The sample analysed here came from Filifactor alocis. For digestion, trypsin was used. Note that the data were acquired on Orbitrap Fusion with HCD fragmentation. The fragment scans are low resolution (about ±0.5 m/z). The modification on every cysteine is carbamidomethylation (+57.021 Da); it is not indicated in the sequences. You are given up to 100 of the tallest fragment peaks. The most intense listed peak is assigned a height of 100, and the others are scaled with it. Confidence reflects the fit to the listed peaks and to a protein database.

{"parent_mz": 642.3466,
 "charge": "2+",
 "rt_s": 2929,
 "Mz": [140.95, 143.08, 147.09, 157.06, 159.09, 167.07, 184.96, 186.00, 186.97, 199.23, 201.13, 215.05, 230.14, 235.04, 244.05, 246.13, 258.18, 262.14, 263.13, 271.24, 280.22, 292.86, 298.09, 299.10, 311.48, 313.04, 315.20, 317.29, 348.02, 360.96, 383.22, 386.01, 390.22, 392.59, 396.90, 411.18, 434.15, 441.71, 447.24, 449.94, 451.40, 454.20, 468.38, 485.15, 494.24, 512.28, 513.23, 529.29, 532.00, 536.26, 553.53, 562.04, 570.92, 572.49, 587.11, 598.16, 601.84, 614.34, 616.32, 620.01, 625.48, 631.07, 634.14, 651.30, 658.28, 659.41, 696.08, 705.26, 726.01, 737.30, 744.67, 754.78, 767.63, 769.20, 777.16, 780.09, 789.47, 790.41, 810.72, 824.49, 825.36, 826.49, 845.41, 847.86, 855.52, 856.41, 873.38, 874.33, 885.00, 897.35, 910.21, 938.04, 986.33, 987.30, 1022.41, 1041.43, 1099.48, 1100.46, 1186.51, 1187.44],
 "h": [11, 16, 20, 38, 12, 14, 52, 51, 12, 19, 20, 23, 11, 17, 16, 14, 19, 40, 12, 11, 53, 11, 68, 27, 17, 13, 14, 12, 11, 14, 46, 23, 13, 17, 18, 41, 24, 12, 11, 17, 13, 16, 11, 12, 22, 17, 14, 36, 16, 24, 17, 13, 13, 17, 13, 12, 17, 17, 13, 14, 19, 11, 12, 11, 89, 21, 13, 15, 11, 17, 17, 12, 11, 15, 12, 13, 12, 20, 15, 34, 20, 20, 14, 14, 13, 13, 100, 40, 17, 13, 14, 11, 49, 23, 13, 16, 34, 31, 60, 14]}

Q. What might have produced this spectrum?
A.
- PSIISQPEAVDK [secure]

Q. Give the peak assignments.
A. 147.09 = y1, 262.14 = y2, 658.28 = y6, 873.38 = y8, 986.33 = y9, 1099.48 = y10, 1186.51 = y11, 184.96 = b2, 298.09 = b3, 411.18 = b4, 1022.41 = b10, 244.05 = y2-H2O, 167.07 = b2-H2O, 157.06 = a2, 383.22 = a4, 659.41 = y6 isotope, 874.33 = y8 isotope, 987.30 = y9 isotope, 1187.44 = y11 isotope

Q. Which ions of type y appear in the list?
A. y1, y2, y6, y8, y9, y10 and y11.

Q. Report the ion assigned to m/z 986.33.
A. That peak, m/z 986.33, is y9: the last 9 residues (ISQPEAVDK), charge 1+.